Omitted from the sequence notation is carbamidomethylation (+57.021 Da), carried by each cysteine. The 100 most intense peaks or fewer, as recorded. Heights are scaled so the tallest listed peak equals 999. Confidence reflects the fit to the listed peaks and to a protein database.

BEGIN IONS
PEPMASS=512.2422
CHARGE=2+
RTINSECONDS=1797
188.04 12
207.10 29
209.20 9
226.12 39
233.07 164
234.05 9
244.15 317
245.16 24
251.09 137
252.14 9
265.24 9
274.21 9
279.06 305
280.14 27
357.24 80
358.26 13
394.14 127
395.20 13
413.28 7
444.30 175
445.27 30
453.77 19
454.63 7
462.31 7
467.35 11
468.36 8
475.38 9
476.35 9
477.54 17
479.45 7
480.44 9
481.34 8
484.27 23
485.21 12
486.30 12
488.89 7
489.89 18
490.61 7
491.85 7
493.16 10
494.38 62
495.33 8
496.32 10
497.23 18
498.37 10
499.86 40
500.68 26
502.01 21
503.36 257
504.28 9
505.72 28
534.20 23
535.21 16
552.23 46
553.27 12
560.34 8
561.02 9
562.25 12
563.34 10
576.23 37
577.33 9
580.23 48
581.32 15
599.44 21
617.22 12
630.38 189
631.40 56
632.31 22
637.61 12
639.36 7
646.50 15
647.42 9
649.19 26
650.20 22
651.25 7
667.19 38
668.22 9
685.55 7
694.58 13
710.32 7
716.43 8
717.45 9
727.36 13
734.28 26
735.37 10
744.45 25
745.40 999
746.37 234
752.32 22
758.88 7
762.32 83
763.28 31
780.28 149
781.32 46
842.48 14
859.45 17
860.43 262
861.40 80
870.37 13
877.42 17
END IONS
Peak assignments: y6 (745.40), y2 (244.15), b2 (279.06), y7 (860.43), precursor-H2O++ (503.36), y6 iso1 (746.37), y5 (630.38), y4 (444.30), b6 (780.28), a2 (251.09), b3 (394.14), b6-H2O (762.32), y7 iso1 (861.40), y3 (357.24), y5 iso1 (631.40), b4 (580.23), a4 (552.23), b6 iso1 (781.32), y2-H2O (226.12), b5 (667.19), b6-H2O iso1 (763.28), y4 iso1 (445.27), b5-H2O (649.19), a6 (752.32), b4 iso1 (581.32), y3 iso1 (358.26), b3 iso1 (395.20), b5 iso1 (668.22)
Top hit: YDDWSLPK (0.99)
PTMs: none; Molecular formula: C48H66N10O15; Matched intensity: 76%; Backbone bonds with an ion: 6 of 7; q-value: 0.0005; Source protein: 8-oxo-(d)GTP phosphatase (mutT1, P9WIY3); Position in protein: 46-53; Measured neutral mass: 1022.470 Da; Stretches of unproven order: P7-K8

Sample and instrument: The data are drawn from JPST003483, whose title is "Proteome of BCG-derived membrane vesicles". The biological material was derived from Mycobacterium tuberculosis variant bovis BCG. Experimental condition: strain: BCG; material: membrane vesicles; extract: SDS-PAGE in-gel tryptic digest. Proteolytic enzyme: trypsin. What were the spectra measured on? LTQ Orbitrap Velos Pro. Fragment masses are of low resolution, good to about 0.5 m/z.